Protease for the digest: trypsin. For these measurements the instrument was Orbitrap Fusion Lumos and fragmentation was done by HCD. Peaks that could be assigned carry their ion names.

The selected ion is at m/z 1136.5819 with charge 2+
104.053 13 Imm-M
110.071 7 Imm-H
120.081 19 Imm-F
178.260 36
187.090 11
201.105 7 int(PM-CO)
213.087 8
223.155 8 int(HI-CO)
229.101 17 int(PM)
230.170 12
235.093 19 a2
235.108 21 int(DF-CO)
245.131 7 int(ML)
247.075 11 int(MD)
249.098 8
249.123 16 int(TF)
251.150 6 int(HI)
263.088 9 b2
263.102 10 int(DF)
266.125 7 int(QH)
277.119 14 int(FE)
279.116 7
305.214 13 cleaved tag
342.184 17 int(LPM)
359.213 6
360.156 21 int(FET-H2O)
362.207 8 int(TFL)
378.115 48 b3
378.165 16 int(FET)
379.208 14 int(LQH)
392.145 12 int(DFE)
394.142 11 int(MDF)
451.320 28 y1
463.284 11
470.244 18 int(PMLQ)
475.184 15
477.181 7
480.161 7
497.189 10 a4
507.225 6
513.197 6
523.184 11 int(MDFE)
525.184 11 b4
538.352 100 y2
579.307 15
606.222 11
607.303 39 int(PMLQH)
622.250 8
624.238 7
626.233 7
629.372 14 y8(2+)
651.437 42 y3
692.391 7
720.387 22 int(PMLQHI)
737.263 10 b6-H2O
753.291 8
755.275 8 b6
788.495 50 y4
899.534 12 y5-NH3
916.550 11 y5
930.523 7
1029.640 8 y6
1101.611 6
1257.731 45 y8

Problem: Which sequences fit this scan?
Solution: MMDFETFLPMLQHISK[TMTpro], 99%

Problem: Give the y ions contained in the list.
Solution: y1, y2, y3, y4, y5, y6 and y8.

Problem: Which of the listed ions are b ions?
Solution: b2, b3, b4 and b6.

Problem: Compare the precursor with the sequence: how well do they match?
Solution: Calculated m/z 1136.5786 implies an error of +2.9 ppm.

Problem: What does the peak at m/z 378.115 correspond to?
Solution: It is b3 at m/z 378.115: the first 3 residues (MMD), charge 1+.